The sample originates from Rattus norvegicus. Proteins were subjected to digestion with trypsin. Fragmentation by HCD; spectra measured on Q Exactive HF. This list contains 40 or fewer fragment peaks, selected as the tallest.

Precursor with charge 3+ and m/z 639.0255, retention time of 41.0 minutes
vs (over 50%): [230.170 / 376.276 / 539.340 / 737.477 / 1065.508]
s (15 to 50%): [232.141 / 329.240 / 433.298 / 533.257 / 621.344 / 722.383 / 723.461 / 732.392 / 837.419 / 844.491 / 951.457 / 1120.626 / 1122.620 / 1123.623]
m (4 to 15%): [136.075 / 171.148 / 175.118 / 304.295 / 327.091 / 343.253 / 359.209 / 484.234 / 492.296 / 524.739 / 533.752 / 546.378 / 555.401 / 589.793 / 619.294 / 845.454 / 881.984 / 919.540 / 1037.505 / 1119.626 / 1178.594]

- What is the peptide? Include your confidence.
  1) [+229.1629]-VYETDNNIVVYK[+229.1629] | firm

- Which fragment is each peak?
  136.075: immonium Y
230.170: tag ion
329.240: b1
376.276: y1
492.296: b2
539.340: y2
621.344: b3
722.383: b4
737.477: y4
837.419: b5
951.457: b6
1037.505: a7
1065.508: b7
1178.594: b8

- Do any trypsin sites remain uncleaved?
  None were missed.